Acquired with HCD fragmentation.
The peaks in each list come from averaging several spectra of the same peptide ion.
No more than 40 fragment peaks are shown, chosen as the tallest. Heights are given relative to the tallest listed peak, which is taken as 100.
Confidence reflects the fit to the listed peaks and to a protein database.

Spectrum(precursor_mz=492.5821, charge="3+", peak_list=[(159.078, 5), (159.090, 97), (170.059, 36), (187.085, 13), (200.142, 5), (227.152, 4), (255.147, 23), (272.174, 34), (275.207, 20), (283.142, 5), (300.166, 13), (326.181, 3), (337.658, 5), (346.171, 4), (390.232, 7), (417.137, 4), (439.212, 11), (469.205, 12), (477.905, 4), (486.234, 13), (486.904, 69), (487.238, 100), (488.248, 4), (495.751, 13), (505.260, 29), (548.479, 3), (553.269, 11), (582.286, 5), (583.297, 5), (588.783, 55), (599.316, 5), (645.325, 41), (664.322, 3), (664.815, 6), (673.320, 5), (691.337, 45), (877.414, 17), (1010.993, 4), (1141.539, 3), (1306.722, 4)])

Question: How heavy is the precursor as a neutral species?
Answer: Taking the proton mass 1.00728 off the m/z and then multiplying by 3 gives 1474.724 Da.

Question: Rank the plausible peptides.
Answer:
1. WLADIWWDDKK 99%

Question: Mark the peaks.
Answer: immonium W 159.090; a2 272.174; y2 275.207; b2 300.166; y5-NH3^2 337.658; y5^2 346.171; y3 390.232; WDD internal 417.137; y6^2 439.212; b4 486.234; p-NH3^3 486.904; p-NH3^3 M+1 487.238; y7^2 495.751; y4 505.260; y8^2 553.269; y9^2 588.783; b5 599.316; y10^2 645.325; y5-H2O 673.320; y5 691.337; y6 877.414

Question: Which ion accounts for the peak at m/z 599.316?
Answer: The ion observed at m/z 599.316 is b5. It represents the first 5 residues (WLADI), charge 1+.

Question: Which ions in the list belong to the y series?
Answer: y2, y3, y4, y5, y6, y7, y8, y9 and y10.

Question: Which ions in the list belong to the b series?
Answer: b2, b4 and b5.